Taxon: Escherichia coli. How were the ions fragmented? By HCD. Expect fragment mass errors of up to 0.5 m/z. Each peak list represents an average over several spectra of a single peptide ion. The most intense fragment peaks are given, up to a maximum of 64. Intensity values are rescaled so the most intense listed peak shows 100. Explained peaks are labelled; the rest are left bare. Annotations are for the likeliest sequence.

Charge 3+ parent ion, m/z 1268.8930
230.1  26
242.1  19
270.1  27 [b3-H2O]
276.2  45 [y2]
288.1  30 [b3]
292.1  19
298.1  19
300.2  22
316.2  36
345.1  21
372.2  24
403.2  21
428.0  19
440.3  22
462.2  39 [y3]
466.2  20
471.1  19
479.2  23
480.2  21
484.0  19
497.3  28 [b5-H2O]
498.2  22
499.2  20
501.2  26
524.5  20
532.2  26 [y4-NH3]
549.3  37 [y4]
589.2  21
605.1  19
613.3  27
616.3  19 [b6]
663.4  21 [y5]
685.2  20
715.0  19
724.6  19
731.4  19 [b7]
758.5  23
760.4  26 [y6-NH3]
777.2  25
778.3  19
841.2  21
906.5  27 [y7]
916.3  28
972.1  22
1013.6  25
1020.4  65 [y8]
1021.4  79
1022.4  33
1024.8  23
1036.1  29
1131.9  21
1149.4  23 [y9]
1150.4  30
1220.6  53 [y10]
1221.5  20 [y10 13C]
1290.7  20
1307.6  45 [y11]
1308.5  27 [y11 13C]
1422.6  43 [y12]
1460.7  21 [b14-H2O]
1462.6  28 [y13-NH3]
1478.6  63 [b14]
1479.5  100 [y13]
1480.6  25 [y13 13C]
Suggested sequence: GETQVTDQLTGYGQWEYQIQGN[+0.9840]SAENENNSWTR - moderate, 75%; GETQVTDQLTGYGQWEYQIQGNSAEN[+0.9840]ENNSWTR - very low, 20%
Localization is not certain.
Species: Escherichia coli